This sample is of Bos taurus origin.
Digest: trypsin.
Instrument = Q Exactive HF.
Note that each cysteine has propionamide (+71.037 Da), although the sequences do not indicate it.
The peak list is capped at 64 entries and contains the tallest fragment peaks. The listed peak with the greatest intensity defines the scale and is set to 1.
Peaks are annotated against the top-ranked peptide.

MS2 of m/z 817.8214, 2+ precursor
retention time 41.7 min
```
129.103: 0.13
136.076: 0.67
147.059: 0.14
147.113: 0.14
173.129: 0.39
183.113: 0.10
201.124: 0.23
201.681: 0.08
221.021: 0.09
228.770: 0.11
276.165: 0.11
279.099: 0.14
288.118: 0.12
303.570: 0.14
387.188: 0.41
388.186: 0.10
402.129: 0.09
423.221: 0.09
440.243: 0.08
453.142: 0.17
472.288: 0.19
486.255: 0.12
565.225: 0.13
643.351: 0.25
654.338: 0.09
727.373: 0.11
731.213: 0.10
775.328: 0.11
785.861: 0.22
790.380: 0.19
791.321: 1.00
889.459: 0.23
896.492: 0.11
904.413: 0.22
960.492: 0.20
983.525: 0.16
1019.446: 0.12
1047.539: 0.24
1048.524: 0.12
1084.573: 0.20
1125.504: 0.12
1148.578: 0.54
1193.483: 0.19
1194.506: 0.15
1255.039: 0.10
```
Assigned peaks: 147.113: y1 +K | 565.225: y4 +CED | 791.321: y6 +PE | 904.413: y7 +I | 1019.446: y8 +D | 1193.483: y9 +C | 279.099: b2 +YD | 129.103: y1-H2O | 453.142: internal DYC | 136.076: imm Y
Top candidate: YDYCDIPECEDK
Confidence in the match: 99%
Other possibilities: -
PTMs: only the fixed ones | Chemical formula: C69H99N15O27S2 | Monoisotopic mass: 1633.6276 Da | Mass error: +0.4 ppm | Share of listed intensity explained: 33% | Cleavages seen: 7 of 11 | Observed mass: 1633.628 Da
Further peaks fit a co-eluting peptide: VTADVTSAVM[+15.9949]GNPVTR [z=2] - 201.124: b2 | 276.165: y2 | 387.188: b4 | 472.288: y4 | 486.255: b5 | 643.351: y6 | 889.459: y8 | 960.492: y9 | 1148.578: y11